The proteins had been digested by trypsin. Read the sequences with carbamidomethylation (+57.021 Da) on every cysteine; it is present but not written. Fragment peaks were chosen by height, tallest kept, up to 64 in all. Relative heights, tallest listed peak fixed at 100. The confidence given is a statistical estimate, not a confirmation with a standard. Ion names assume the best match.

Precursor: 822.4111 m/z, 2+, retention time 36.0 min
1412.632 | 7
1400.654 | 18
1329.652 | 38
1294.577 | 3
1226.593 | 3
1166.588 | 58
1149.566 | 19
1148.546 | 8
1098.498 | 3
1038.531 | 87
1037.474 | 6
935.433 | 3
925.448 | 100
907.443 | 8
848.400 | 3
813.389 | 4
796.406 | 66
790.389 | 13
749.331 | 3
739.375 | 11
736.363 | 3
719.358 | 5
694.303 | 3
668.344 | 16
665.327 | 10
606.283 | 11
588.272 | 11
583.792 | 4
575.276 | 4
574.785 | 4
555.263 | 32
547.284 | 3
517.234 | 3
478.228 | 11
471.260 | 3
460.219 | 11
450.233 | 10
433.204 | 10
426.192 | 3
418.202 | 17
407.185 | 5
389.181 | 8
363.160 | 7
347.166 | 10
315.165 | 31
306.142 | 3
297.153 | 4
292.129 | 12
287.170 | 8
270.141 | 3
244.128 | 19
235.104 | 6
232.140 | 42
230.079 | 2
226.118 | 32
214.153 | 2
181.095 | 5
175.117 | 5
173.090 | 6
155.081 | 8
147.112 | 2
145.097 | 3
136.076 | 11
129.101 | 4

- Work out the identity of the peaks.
  136.076 -> imm Y, 145.097 -> a2, 155.081 -> b2-H2O, 173.090 -> b2, 175.117 -> y1, 226.118 -> b3-H2O, 232.140 -> y2, 244.128 -> b3, 287.170 -> a4, 292.129 -> internal YQ, 297.153 -> b4-H2O, 306.142 -> internal AAY, 315.165 -> b4, 347.166 -> y3, 418.202 -> y4, 450.233 -> a5, 460.219 -> b5-H2O, 478.228 -> b5, 555.263 -> y5, 574.785 -> y11-H2O++, 575.276 -> y11-NH3++, 583.792 -> y11++, 588.272 -> b6-H2O, 606.283 -> b6, 665.327 -> y12++, 668.344 -> y6, 736.363 -> y14++, 739.375 -> y7, 796.406 -> y8, 813.389 -> p-H2O++, 848.400 -> b8, 907.443 -> y9-H2O, 925.448 -> y9, 1038.531 -> y10, 1149.566 -> y11-NH3, 1166.588 -> y11, 1226.593 -> b12, 1329.652 -> y12

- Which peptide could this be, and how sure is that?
  ATAAYQIEGAIHADGR [99%]

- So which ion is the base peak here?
  Peak at m/z 925.448, assigned y9: the last 9 residues (EGAIHADGR), charge 1+.